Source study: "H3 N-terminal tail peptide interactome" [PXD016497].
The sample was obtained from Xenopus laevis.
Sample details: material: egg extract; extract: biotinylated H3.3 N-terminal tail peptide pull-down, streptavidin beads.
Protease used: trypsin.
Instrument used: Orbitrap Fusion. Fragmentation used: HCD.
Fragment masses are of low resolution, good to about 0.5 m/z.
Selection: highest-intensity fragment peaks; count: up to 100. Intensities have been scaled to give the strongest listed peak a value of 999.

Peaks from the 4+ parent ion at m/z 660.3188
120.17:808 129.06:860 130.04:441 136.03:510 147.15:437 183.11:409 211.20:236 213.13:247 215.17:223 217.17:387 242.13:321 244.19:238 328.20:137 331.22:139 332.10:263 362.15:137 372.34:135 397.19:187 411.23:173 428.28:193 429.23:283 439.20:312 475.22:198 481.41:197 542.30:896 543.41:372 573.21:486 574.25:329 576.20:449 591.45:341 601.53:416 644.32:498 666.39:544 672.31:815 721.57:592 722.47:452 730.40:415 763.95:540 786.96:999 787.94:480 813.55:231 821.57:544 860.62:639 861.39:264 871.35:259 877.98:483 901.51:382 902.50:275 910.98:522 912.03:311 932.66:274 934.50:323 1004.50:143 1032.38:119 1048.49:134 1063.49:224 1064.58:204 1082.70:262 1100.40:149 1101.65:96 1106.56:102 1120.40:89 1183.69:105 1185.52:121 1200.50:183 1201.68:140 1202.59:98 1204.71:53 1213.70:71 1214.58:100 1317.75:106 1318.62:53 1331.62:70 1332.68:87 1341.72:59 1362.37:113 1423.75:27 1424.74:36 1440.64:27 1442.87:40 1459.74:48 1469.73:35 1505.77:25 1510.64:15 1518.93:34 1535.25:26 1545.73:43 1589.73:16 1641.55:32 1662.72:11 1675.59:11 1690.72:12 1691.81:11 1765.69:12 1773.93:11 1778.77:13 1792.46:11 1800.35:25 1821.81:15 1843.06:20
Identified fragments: 120.17 (immonium F) | 129.06 (y1-H2O) | 147.15 (y1) | 217.17 (a2) | 242.13 (y2-H2O) | 328.20 (b3-H2O) | 331.22 (y3) | 475.22 (b4) | 576.20 (b5) | 666.39 (y11^2+) | 730.40 (y12^2+) | 786.96 (y13^2+) | 860.62 (y14^2+) | 910.98 (y15^2+) | 1032.38 (y17^2+) | 1048.49 (b9-H2O) | 1063.49 (y9) | 1082.70 (y18^2+) | 1183.69 (y10-NH3) | 1200.50 (y10) | 1201.68 (y10 iso1) | 1331.62 (y11) | 1459.74 (y12)
Candidate peptides:
1) FPTETLETFLQMHQDCEKEALK, high
Modifications: none
Formula: C116H180N28O38S2
Theoretical neutral mass: 2637.2455 Da
Matched intensity: 34%
Precursor neutral mass: 2637.246 Da
Residues the ladder does not order: F1-E4, L6-E7, Q14-E19, A20-L21